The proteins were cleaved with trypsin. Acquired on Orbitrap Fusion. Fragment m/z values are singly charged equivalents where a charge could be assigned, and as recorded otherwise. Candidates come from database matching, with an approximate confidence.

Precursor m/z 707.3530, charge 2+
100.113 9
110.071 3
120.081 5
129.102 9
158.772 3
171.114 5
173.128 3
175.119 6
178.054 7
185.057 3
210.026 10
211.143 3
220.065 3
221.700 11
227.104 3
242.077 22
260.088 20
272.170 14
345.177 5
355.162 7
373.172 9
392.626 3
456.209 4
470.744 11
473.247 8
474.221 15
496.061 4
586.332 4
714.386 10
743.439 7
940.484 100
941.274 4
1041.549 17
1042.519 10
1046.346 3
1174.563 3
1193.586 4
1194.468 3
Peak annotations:
171.11: int. GL
175.12: y_1
185.06: b_2-H2O
227.10: int. PE
242.08: b_3-H2O
260.09: b_3
272.17: y_2
345.18: a_4
355.16: b_4-H2O
373.17: b_4
456.21: b_5-H2O
470.74: y_8²⁺
473.25: y_4
474.22: b_5
586.33: y_5
714.39: y_6
940.48: y_8
Call: DSGLTPEQISNPR, secure
Error: +1.3 ppm | Matched intensity: 66% | Bond coverage: 8 of 12 | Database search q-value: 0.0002 | Neutral mass: 1412.691 Da | Order not fixed by the main ion series: D1-G3, P6-E7, S10-N11